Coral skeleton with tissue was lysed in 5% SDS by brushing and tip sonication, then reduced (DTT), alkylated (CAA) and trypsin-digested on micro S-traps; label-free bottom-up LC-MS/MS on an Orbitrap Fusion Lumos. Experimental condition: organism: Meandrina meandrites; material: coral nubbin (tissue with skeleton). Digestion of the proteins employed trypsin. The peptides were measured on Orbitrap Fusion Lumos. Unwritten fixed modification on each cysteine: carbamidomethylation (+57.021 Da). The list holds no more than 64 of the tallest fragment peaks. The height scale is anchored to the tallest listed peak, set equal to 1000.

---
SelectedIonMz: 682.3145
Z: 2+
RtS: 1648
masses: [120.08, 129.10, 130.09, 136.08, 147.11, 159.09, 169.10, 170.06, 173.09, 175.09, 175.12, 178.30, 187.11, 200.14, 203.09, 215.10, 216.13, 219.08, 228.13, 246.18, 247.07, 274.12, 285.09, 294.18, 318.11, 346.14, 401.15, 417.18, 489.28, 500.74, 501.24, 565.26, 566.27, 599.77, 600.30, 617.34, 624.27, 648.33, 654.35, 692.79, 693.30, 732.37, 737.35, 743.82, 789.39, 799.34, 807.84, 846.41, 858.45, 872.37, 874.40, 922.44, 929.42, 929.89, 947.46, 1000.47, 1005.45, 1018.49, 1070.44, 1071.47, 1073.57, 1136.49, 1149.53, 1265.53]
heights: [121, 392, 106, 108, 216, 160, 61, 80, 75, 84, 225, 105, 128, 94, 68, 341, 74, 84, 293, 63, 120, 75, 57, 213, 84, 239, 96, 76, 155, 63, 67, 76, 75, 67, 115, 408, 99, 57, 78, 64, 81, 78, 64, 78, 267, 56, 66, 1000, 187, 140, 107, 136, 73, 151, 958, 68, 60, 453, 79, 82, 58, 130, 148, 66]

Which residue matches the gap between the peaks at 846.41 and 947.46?
gap=101.05; residue=threonine (T); residue mass=101.05

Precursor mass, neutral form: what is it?
Result 1362.614 Da; calc: (m/z − 1.00728) × 2.

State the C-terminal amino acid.
Arginine (R).

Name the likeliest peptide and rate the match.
{"VDMATGGDQGGSIR": "99%"}

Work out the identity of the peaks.
173.09 → internal AT
175.09 → internal MA-CO
175.12 → y1
187.11 → a2
203.09 → internal MA
215.10 → b2
219.08 → internal DM-CO
247.07 → internal DM
318.11 → internal DMA
346.14 → b3
417.18 → b4
489.28 → y5
500.74 → y11-H2O++
501.24 → y11-NH3++
566.27 → y12-H2O++
600.30 → y6-NH3
617.34 → y6
624.27 → y13-NH3++
732.37 → y7
789.39 → y8
846.41 → y9
947.46 → y10
1018.49 → y11
1149.53 → y12

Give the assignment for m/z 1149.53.
You are looking at y12 at m/z 1149.53, which corresponds to the last 12 residues (MATGGDQGGSIR), charge 1+.